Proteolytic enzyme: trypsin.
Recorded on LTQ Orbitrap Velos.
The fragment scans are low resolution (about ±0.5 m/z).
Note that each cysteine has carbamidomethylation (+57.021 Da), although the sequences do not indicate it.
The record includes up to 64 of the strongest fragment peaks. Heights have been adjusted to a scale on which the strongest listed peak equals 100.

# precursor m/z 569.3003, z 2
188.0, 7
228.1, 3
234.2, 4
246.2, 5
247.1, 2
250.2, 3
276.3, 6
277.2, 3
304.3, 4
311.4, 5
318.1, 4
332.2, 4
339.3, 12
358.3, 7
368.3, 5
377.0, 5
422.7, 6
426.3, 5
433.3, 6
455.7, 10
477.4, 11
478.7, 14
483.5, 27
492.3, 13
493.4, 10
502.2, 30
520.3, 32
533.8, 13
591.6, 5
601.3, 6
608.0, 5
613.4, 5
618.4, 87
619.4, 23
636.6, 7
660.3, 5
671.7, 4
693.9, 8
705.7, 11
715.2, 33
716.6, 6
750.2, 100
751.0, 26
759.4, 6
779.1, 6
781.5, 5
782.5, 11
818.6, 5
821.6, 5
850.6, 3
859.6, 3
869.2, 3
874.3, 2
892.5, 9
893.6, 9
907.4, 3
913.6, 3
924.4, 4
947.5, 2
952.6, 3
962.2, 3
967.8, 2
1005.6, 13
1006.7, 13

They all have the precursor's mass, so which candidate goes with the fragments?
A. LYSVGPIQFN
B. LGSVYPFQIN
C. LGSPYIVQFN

B
Number of matched b and y ions: 4 for A, 7 for B and 2 for C.

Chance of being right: 0.99
Labelled peaks: y2-18 = 228.1; y2 = 246.2; b4-18 = 339.3; a5 = 492.3; b5-18 = 502.2; b5 = 520.3; y5-17 = 601.3; y5 = 618.4; y5 isotope = 619.4; y6 = 781.5; b8 = 892.5; b9 = 1005.6